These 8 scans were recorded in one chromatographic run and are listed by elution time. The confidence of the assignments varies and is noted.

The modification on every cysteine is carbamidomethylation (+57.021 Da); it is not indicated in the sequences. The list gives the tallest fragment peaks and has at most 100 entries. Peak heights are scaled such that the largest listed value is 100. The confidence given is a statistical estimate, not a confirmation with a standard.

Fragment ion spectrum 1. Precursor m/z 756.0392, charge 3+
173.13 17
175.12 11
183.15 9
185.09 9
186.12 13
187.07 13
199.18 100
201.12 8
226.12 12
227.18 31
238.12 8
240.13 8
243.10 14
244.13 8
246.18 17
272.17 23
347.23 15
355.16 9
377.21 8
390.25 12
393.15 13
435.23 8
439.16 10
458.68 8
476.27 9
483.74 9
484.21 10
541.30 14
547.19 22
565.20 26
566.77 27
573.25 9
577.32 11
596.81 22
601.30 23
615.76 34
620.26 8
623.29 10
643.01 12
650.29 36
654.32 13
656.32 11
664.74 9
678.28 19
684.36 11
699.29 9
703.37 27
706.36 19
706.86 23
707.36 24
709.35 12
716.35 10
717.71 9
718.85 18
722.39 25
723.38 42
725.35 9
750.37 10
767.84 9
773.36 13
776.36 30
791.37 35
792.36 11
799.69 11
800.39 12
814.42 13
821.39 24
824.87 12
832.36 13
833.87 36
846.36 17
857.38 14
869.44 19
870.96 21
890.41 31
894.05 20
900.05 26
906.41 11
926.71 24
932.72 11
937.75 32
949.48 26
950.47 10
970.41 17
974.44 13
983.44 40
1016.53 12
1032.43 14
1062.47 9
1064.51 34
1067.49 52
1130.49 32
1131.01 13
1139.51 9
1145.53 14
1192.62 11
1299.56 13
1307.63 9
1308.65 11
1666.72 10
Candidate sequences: unassigned

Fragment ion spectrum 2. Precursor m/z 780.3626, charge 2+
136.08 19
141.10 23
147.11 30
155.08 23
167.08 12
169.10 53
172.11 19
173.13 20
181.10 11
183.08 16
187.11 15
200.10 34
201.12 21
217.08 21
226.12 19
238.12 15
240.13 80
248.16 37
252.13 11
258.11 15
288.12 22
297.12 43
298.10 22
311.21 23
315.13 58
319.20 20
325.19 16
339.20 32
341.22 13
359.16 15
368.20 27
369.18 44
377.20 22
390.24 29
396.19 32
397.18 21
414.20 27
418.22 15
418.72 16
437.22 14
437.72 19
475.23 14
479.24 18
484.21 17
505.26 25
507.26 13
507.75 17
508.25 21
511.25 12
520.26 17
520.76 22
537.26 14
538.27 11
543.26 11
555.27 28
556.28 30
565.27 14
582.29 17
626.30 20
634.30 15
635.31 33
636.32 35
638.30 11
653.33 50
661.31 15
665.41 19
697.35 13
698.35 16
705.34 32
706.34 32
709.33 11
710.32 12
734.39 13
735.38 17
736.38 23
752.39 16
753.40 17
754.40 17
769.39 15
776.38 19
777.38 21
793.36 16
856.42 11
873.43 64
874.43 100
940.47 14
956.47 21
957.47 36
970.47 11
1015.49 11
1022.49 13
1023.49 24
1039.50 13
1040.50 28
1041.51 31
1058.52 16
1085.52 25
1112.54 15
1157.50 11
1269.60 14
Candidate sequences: not identified

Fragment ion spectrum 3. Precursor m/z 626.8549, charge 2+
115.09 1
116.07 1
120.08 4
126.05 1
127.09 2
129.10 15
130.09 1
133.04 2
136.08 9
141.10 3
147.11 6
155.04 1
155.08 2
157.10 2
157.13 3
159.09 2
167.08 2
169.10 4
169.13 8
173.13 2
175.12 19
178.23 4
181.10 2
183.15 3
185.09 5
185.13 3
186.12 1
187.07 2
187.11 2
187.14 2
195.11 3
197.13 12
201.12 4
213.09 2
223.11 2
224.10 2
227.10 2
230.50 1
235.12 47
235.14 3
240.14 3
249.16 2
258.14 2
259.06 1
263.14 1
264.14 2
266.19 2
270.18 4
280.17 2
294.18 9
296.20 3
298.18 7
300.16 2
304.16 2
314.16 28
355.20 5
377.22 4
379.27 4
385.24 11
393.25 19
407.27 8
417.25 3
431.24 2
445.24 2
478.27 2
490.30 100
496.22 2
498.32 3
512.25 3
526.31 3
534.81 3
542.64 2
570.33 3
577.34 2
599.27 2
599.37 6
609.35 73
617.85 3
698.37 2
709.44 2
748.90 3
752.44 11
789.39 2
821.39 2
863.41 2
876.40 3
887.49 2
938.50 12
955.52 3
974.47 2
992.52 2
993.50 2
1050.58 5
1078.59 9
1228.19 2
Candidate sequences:
1. (ac)-AALGEPVRLER (prob. 90%)
Identified fragments:
175.12 y1
304.16 y2
417.25 y3
385.24 y6^2
955.52 y8
478.27 y8^2
534.81 y9^2
570.33 y10^2
185.09 b2
298.18 b3
355.20 b4
1078.59 b10
752.44 y6-NH3
938.50 y8-NH3
167.08 b2-H2O
280.17 b3-H2O
157.10 a2
270.18 a3
617.85 parent-H2O^2

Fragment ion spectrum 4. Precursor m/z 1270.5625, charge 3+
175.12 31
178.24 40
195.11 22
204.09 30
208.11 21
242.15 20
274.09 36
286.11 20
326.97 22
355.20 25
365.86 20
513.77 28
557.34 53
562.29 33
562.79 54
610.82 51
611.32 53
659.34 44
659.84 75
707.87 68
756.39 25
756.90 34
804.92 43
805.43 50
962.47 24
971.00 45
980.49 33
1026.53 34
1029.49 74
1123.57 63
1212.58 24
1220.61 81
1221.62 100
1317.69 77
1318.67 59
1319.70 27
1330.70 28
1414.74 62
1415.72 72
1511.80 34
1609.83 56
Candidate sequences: none found

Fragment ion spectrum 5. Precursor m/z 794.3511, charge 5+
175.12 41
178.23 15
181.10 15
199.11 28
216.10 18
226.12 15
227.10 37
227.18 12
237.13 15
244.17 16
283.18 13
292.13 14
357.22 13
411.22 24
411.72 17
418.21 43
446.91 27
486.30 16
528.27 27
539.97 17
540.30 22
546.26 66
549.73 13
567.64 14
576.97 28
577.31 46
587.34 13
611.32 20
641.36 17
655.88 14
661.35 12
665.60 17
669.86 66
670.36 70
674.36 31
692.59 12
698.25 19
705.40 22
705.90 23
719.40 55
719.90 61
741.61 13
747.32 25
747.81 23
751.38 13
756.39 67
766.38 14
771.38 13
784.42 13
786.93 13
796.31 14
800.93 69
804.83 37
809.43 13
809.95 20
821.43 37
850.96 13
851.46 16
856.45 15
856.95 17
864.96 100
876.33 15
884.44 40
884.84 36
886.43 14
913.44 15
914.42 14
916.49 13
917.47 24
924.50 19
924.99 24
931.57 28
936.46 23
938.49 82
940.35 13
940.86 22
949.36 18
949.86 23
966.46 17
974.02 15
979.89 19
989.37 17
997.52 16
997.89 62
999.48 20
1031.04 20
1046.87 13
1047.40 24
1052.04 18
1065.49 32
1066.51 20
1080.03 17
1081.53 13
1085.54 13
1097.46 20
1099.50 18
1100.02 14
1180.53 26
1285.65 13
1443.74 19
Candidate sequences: no peptide assigned

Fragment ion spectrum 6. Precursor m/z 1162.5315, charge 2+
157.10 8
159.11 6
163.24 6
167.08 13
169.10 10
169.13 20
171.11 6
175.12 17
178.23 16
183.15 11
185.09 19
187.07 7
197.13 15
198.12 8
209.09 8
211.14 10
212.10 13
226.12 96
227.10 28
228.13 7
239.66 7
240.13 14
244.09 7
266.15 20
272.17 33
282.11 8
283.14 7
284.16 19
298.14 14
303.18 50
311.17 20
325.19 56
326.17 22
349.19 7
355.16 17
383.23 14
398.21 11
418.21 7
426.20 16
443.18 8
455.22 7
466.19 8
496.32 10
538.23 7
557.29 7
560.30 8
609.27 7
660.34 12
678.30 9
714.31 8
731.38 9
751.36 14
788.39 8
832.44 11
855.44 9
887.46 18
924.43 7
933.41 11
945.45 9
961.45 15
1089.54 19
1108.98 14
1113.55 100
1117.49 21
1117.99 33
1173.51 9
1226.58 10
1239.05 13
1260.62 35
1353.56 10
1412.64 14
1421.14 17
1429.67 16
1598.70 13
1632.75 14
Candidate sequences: unknown

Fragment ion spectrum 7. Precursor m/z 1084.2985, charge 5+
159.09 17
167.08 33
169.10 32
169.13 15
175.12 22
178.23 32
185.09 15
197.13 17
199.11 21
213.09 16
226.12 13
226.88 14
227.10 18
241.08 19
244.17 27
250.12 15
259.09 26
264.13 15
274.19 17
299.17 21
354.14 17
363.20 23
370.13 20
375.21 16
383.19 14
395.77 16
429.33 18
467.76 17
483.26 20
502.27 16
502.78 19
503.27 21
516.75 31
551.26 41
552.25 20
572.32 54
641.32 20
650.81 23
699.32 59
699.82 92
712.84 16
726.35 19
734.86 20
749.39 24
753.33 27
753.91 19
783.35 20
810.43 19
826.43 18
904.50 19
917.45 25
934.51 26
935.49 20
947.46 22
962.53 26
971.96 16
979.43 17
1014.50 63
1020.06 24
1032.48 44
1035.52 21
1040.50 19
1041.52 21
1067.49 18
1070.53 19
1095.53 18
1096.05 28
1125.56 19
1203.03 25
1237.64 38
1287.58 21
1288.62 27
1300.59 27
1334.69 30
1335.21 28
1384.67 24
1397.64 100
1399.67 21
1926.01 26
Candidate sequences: no confident match

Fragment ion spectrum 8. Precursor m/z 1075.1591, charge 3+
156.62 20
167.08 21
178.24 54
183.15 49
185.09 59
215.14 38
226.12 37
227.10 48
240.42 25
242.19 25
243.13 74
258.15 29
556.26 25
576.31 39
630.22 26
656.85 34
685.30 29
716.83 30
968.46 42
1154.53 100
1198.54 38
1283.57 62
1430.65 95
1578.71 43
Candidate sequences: unidentified

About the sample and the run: The sample derives from Mus musculus. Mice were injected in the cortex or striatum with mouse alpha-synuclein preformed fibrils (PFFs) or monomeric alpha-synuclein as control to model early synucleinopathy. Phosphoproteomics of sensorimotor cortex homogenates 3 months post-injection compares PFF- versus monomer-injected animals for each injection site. Sample details: strain: C57; material: sensorimotor cortex homogenate; treatment: alpha-synuclein preformed fibrils; time: 3 months post-injection; extract: phosphopeptide enrichment (PolyMAC). The digest was prepared with trypsin. The fragmentation method was HCD, and the measurements were made on Orbitrap Fusion Lumos.